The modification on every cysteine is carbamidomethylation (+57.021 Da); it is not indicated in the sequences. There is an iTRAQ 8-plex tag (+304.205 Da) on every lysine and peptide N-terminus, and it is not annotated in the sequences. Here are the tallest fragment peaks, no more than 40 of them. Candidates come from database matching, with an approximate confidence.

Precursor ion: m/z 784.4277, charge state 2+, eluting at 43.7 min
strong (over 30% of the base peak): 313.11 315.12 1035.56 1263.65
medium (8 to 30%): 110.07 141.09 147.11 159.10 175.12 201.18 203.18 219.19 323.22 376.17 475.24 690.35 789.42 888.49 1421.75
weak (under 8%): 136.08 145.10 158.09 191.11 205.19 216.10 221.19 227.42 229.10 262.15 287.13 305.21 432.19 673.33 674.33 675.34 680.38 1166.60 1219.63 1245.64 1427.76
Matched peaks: y1-NH3 158.09, y1 175.12, y2 262.15, y6-NH3 673.33, b3 680.38, y6 690.35, y7 789.42, y8 888.49, y9 1035.56, y10 1166.60
Candidates: {"PMFVVNTNVSR": "99%"}
Precursor error: -5.5 ppm; Backbone bonds with an ion: 7 of 10; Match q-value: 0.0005; Measured neutral mass: 1566.841 Da; Order not fixed by the main ion series: N6-V9

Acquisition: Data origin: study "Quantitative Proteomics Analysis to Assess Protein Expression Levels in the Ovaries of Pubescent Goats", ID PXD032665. Derived from Capra hircus. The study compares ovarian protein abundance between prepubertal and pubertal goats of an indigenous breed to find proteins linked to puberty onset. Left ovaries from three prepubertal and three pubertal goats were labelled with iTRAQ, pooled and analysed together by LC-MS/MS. Experimental condition: strain: Anhui white goat; material: ovary; itraq mix: prepubertal and pubertal ovaries. The enzyme used for digestion was trypsin. Spectrometer: Q Exactive HF.